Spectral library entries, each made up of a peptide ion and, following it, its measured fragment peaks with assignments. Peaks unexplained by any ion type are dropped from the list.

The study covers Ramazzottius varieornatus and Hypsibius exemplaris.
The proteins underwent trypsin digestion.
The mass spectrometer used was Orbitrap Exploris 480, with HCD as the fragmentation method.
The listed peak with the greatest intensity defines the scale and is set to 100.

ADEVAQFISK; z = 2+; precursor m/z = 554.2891
#1 [693.393,100%] y6
#2 [187.071,78%] b2
#3 [316.113,48%] b3
#4 [792.464,41%] y7
#5 [234.145,33%] y2
#6 [159.077,29%] a2
#7 [245.078,26%] internal-DE
#8 [494.302,23%] y4
#9 [347.172,23%] internal-AQF
#10 [200.103,18%] internal-AQ
#11 [921.499,17%] y8
#12 [347.227,16%] y3
#13 [147.113,14%] y1
#14 [120.081,13%] immonium F
#15 [201.125,13%] internal-IS
#16 [622.358,12%] y5
#17 [605.330,11%] y5-17
#18 [299.171,9%] internal-VAQ
#19 [173.128,8%] internal-IS-28
#20 [183.111,7%] internal-IS-18
Confidence: 99%

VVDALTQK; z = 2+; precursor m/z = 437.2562
#1 [171.149,100%] a2
#2 [675.368,77%] y6
#3 [774.436,31%] y7
#4 [199.144,25%] b2
#5 [376.218,20%] y3
#6 [560.340,19%] y5
#7 [129.102,13%] y1-18
#8 [275.173,11%] y2
#9 [230.114,9%] internal-TQ
#10 [489.307,9%] y4
#11 [147.113,7%] y1
#12 [258.146,7%] y2-17
#13 [657.364,7%] y6-18
#14 [300.157,7%] internal-DAL
#15 [187.144,5%] internal-LT-28
#16 [215.139,5%] internal-LT
#17 [401.207,5%] internal-DALT
#18 [471.293,4%] y4-18
#19 [314.172,4%] b3
#20 [257.162,4%] y2-18
#21 [130.087,3%] y1-17
#22 [187.071,3%] internal-DA
Confidence: 99%